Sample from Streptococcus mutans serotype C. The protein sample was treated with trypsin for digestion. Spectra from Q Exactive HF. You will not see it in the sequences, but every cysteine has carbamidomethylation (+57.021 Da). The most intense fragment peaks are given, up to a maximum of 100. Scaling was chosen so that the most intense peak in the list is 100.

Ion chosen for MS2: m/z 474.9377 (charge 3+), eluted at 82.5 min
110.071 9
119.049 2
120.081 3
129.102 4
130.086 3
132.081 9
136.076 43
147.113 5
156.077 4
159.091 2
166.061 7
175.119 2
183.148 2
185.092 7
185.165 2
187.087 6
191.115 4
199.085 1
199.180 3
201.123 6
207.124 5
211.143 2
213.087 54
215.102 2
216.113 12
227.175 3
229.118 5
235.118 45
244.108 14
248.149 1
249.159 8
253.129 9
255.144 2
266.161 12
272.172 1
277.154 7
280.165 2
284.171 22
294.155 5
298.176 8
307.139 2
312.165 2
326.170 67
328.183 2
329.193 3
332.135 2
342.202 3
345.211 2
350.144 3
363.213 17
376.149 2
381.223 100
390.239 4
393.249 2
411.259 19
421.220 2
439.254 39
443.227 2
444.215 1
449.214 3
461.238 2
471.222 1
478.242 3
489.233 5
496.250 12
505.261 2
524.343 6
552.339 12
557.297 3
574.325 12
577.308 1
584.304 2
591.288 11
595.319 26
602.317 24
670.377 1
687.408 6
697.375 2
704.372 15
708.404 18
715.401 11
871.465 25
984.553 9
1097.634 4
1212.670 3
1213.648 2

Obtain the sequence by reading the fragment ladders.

From precursor m/z 474.9377 and charge 3+, the neutral mass comes to 1421.791 Da.

We read the y series from the C-terminus, starting from water plus a proton (19.018):
y1 147.113: +128.095 = K
y2 284.171: +137.058 = H
y3 381.223: +97.052 = P
y4 496.250: +115.027 = D
y5 595.319: +99.069 = V
y6 708.404: +113.085 = L/I
y7 871.465: +163.061 = Y
y8 984.553: +113.088 = L/I
y9 1097.634: +113.081 = L/I
y10 1212.670: +115.036 = D
Mass difference, last y ion to MH+: 210.13 = possibly L/I + P (order not shown)

For the b series, read from the N-terminus and start from a proton (1.007):
b2 211.143: +210.136 = possibly L/I + P (order not shown)
b3 326.170: +115.027 = D
b4 439.254: +113.084 = L/I
b5 552.339: +113.085 = L/I
b6 715.401: +163.062 = Y

These singly charged ions give only part of the sequence: [210.136]DLLYLVDPHK. I and L are not distinguished.

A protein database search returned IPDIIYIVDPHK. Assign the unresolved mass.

210.136 Da is IP, whose residues add up to 210.137.
The whole peptide comes to 1421.792 Da, against 1421.791 measured.

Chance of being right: 99%
Ion assignments:
y3: 381.22
b3: 326.17
PD internal: 213.09
PH internal: 235.12
immonium Y: 136.08
b4: 439.25
y5: 595.32
y7: 871.47
PDIIY internal: 602.32
y2: 284.17
a4: 411.26
y6: 708.40
y3-H2O: 363.21
y4: 496.25
b5: 552.34
y2-H2O: 266.16
b6: 715.40
immonium H: 110.07
y8: 984.55
a3: 298.18
IY-CO internal: 249.16
IY internal: 277.15
PD-CO internal: 185.09
DI-CO internal: 201.12
a5: 524.34
a6: 687.41
DI internal: 229.12
PH-CO internal: 207.12
y1: 147.11
y1-H2O: 129.10
IIY internal: 390.24
y3++: 191.12
y9: 1097.63
DII internal: 342.20
II-CO internal: 199.18
y4-H2O: 478.24
y1-NH3: 130.09
II internal: 227.18
DPH internal: 350.14
VDPH internal: 449.21
y10: 1212.67
VD internal: 215.10
a2: 183.15
b2: 211.14
DIIY internal: 505.26
y5-H2O: 577.31